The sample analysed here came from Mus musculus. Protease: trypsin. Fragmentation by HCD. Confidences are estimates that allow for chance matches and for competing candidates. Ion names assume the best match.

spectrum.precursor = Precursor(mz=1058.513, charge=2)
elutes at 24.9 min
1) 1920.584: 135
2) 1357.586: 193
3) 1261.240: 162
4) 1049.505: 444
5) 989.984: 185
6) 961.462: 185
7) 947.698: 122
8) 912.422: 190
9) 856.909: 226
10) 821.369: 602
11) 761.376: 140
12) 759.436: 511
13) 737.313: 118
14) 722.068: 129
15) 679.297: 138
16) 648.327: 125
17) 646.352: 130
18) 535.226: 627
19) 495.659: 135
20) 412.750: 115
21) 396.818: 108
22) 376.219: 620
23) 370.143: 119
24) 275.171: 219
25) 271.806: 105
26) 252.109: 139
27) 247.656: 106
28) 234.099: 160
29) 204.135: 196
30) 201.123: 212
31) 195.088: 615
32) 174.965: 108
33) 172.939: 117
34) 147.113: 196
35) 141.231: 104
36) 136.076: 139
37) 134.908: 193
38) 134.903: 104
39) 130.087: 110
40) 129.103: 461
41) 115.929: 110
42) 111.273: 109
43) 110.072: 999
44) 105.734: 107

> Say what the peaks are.
147.113 y1, 204.135 y2, 275.171 y3, 376.219 y4, 646.352 y7, 759.436 y8, 961.462 y19 2+, 989.984 y20 2+, 195.088 b2, 252.109 b3, 535.226 b6, 1357.586 b13, 679.297 b13 2+, 821.369 b16 2+, 129.103 y1-H2O, 130.087 y1-NH3, 234.099 b3-H2O, 912.422 b18-H2O 2+, 1049.505 precursor-H2O 2+, 201.123 int(VT), 110.072 Imm-H

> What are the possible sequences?
1) HGGPADEERHVGDLGNVTAGK - near certain

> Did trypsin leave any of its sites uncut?
1, on the C-terminal side of R9.

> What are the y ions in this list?
y1, y2, y3, y4, y7, y8, y19 and y20.

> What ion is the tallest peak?
The peak at m/z 110.072 is assigned to Imm-H, which represents the immonium ion of histidine.